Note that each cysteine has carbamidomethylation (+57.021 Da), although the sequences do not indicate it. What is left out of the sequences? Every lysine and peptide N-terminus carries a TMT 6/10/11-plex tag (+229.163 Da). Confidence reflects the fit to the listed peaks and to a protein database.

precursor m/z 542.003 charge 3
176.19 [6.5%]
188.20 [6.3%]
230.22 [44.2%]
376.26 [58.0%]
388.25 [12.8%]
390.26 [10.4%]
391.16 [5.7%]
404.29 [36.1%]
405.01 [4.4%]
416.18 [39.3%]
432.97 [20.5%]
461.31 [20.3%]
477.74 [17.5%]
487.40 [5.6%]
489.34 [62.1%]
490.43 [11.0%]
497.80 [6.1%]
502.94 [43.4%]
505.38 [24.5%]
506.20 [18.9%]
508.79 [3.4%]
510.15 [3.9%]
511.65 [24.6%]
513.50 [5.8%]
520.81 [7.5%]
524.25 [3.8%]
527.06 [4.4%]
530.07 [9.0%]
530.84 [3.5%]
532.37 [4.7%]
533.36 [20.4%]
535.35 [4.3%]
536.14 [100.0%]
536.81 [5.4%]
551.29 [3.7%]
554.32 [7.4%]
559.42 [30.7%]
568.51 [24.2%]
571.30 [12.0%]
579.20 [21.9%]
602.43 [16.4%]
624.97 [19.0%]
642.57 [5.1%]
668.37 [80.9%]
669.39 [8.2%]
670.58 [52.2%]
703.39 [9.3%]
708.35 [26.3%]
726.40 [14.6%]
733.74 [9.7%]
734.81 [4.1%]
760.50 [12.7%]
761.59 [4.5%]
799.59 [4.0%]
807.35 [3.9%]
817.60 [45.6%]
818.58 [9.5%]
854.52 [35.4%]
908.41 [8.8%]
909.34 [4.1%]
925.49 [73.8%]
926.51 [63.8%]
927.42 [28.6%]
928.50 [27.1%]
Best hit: VAGNVHGGTILK (high, 99%)
Elemental formula: C67[13C]8H128N18[15N]2O19
Bonds covered: 9 of 11
From protein: Cytosolic acyl coenzyme A thioester hydrolase (ACOT7, O00154)
Protein's organism: Homo sapiens
Measured neutral mass: 1622.987 Da
Cleavage: one end was not made by the enzyme
Residues whose order the peaks leave open: V1-G3
Annotated peaks: {"y1": 376.26, "y9³⁺": 390.26, "b6²⁺": 404.29, "b7²⁺ or y11³⁺": 432.97, "b8²⁺": 461.31, "y7²⁺": 477.74, "y2": 489.34, "y2 13C": 490.43, "b9-H2O²⁺": 502.94, "b9²⁺": 511.65, "precursor-H2O³⁺": 536.14, "b4-NH3": 554.32, "b10-H2O²⁺": 559.42, "b10²⁺": 568.51, "b4": 571.30, "y3": 602.43, "b11²⁺": 624.97, "b5": 670.58, "y4": 703.39, "y5": 760.50, "y5 13C": 761.59, "y6-H2O": 799.59, "b6": 807.35, "y6": 817.60, "y6 13C": 818.58}

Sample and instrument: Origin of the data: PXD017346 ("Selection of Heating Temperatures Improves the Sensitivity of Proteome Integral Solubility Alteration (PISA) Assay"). The sample comes from Homo sapiens. Conditions of this sample: material: cell line lysate. Protease: trypsin. The measurements used Orbitrap Fusion as the mass spectrometer and CID for fragmentation. Fragment m/z values are accurate only to about 0.5.